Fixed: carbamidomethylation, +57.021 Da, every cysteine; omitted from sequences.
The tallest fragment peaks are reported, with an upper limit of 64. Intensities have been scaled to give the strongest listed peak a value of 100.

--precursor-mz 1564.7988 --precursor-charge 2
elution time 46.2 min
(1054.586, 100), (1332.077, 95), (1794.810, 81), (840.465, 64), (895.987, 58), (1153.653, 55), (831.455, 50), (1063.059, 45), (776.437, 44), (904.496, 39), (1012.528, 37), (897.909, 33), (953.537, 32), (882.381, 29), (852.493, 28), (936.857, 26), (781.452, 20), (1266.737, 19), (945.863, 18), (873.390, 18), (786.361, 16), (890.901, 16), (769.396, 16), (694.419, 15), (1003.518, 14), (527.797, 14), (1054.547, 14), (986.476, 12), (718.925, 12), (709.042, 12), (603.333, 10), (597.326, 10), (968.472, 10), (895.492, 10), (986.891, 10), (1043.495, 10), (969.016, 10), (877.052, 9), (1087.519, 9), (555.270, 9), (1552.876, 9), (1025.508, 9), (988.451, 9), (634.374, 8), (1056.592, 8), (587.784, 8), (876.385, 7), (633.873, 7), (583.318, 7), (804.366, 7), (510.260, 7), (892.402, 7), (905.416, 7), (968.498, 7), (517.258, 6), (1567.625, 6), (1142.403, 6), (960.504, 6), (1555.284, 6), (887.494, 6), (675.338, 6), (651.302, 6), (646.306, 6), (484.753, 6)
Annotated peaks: 694.42 -> y6; 781.45 -> y7 +S; 852.49 -> y8 +A; 953.54 -> y9 +T; 1054.59 -> y10 +T; 1153.65 -> y11 +V; 1266.74 -> y12 +L; 776.44 -> y15^2 +N[Deamidated]GL; 840.47 -> y16^2 +Q; 904.50 -> y17^2 +Q; 969.02 -> y18^2 +E; 1012.53 -> y19^2 +S; 1063.06 -> y20^2 +T; 517.26 -> b6; 804.37 -> b9 +TGE; 831.46 -> y16-H2O^2; 895.49 -> y17-H2O^2; 895.99 -> y17-NH3^2; 960.50 -> y18-NH3^2; 1003.52 -> y19-H2O^2; 1054.55 -> y20-NH3^2; 786.36 -> b9-H2O; 873.39 -> b10-H2O; 986.48 -> b11-H2O; 1087.52 -> b12-H2O
Ranked matches:
  VTSASATGESLTSEQQN[Deamidated]GLLVTTASPHSLLK (70%)
  VTSASATGESLTSEQQ[Deamidated]NGLLVTTASPHSLLK (15%)
  VTSASATGESLTSEQ[Deamidated]QNGLLVTTASPHSLLK (10%)
The fragments leave the site open.

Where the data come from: The sample was taken from Arabidopsis thaliana. Sample details: extract: IgG bead affinity purification, in-gel tryptic digest. Protease: trypsin. Data acquired on maXis.